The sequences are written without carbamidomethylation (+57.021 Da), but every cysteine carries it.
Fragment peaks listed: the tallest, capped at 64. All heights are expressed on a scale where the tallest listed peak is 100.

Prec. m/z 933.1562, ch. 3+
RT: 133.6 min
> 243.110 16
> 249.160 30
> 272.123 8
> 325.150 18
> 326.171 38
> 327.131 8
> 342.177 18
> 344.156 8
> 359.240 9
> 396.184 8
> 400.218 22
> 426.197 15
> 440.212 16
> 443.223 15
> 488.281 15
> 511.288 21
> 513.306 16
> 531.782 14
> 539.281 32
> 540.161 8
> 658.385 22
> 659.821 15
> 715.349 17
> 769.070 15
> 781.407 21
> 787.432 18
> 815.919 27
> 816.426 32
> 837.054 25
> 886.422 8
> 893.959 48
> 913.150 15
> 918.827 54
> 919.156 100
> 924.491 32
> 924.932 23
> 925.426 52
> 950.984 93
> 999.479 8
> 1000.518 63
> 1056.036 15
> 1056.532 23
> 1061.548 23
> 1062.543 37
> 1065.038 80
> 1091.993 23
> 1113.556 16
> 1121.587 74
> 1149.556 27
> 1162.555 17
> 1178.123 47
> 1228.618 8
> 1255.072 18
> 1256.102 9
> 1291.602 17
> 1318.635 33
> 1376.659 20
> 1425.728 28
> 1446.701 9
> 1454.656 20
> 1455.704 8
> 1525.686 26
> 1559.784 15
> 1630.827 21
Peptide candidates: {"[+43.0058]-VGDKLLEVNGVALQGAEHHEAVEALR": "85%", "VGDK[+43.0058]LLEVNGVALQGAEHHEAVEALR": "15%"}
Too few site-determining ions to place the modification firmly.
Mods: carbamylation on the N-terminus | Error: -1.8 ppm | Explained intensity: 51% | Cleavages seen: 16 of 25
Ions assigned, taking the likeliest candidate: 359.240: y_3, 488.281: y_4, 658.385: y_6, 787.432: y_7, 924.491: y_8, 1061.548: y_9, 1318.635: y_12, 659.821: y_12++, 1446.701: y_13, 1559.784: y_14, 1630.827: y_15, 815.919: y_15++, 893.959: y_17++, 950.984: y_18++, 1000.518: y_19++, 1065.038: y_20++, 1121.587: y_21++, 1178.123: y_22++, 443.223: b_4, 715.349: y_13-NH3++, 1056.036: y_20-H2O++, 1056.532: y_20-NH3++, 426.197: b_4-NH3, 539.281: b_5-NH3, 781.407: b_7-NH3, 342.177: int NGVA, 816.426: y_15++ isotope

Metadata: The sample was prepared from Homo sapiens. The sample: strain: LoVo. Protein digestion was performed with trypsin. Peptide fragmentation: HCD.